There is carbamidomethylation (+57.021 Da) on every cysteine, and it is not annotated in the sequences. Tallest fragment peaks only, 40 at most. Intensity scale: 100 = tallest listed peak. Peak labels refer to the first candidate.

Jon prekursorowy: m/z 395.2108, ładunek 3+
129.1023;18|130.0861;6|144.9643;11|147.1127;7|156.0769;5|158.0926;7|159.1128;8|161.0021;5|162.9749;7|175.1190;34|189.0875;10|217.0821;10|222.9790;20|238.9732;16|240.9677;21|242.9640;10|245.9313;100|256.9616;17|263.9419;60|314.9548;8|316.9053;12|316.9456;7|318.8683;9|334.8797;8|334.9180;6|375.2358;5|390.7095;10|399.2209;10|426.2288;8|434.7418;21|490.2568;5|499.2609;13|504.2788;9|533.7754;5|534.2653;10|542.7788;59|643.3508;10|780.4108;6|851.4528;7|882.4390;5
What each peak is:
y1-NH3: 158.0926
a2: 159.1128
y1: 175.1190
y3: 375.2358
y6-NH3++: 390.7095
y6++: 399.2209
y7-NH3++: 426.2288
y7++: 434.7418
y8-H2O++: 490.2568
y8++: 499.2609
y4: 504.2788
y9-H2O++: 533.7754
y9-NH3++: 534.2653
y9++: 542.7788
y5-NH3: 643.3508
y6-NH3: 780.4108
y7-NH3: 851.4528
Suggested sequence: VSEAHRETVR
Probability: 99%
Competing matches: none
Modifications: none
Molecular formula: C48H82N18O17
Calculated monoisotopic mass: 1182.6105 Da
Bond coverage: 7 of 9
Order not fixed by the main ion series: H5-R6, T8-V9

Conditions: The protease here was trypsin. Measurements were performed with Q Exactive as the instrument.